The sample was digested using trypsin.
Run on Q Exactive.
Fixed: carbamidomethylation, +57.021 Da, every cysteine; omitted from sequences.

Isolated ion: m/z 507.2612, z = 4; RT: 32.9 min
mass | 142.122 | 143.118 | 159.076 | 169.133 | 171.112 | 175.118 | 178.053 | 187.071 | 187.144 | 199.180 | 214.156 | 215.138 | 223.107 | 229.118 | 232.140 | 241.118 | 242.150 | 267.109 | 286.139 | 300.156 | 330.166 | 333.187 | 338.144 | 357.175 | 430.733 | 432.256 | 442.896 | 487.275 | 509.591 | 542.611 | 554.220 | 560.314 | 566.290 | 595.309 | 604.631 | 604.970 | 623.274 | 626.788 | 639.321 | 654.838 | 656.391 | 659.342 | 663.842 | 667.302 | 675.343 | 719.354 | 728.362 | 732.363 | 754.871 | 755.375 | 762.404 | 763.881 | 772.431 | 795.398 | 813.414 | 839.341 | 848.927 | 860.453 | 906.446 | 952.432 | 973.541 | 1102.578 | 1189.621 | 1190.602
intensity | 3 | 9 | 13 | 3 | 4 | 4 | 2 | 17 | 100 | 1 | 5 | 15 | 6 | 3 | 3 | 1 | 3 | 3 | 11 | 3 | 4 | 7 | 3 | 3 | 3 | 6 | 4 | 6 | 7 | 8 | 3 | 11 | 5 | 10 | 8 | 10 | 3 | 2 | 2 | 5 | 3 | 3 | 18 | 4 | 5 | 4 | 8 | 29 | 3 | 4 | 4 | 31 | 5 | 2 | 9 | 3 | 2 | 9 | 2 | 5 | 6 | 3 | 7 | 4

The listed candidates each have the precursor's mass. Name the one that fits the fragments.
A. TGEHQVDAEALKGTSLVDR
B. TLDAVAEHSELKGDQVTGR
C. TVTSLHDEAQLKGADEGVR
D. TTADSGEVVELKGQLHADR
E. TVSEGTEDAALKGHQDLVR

Selected: B, TLDAVAEHSELKGDQVTGR. Matched b and y ions per candidate: 3 for A, 27 for B, 1 for C, 1 for D and 1 for E.

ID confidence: 99%
Peak annotations:
  175.12 y1
  232.14 y2
  333.19 y3
  432.26 y4
  560.31 y5
  675.34 y6
  732.36 y7
  860.45 y8
  430.73 y8++
  973.54 y9
  487.28 y9++
  1102.58 y10
  1189.62 y11
  595.31 y11++
  663.84 y12++
  442.90 y12+++
  728.36 y13++
  763.88 y14++
  509.59 y14+++
  813.41 y15++
  542.61 y15+++
  848.93 y16++
  566.29 y16+++
  906.45 y17++
  604.63 y17+++
  215.14 b2
  330.17 b3
  654.84 y12-H2O++
  719.35 y13-H2O++
  754.87 y14-H2O++
  755.38 y14-NH3++
  639.32 b12-NH3++
  187.14 a2
  143.12 int. AV-CO
  159.08 int. TG
  171.11 int. AV
  187.07 int. DA
  229.12 int. LD
  242.15 int. AVA
  267.11 int. EH
  286.14 int. DAV
  300.16 int. LDA
  338.14 int. AEH
  357.18 int. DAVA
  604.97 y17+++ 13C